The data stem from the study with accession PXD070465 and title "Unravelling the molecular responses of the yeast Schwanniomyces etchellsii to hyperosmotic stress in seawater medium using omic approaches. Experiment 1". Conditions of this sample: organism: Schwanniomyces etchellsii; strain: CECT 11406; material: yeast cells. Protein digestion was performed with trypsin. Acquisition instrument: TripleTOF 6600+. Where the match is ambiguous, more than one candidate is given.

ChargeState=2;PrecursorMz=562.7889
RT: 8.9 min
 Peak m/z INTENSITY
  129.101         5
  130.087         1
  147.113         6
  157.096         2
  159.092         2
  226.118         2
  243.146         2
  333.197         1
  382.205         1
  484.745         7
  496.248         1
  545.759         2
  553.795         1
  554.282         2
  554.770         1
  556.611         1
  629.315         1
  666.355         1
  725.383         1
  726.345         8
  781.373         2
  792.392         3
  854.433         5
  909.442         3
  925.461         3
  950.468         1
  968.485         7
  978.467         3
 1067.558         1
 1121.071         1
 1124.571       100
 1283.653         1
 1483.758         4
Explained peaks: y1 147.113 | y2 333.197 | y3 496.248 | y5 726.345 | y6 854.433 | y7 968.485 | y7++ 484.745 | y8 1067.558 | b2 157.096 | b6 629.315 | b7 792.392 | b8 978.467 | y1-NH3 130.087 | y7-H2O 950.468 | b4-NH3 382.205 | a2 129.101 | a3 243.146 | prec-H2O++ 553.795 | prec-NH3++ 554.282 | prec 1124.571 | Imm-W 159.092
First choice: GVNKTEYWK
Conf.: confident
Mods: none
Chemical formula: C52H77N13O15
Calculated mass: 1123.5662 Da
Explained intensity: 88%
Cleavages seen: 7 of 8
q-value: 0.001
Precursor neutral mass: 1123.563 Da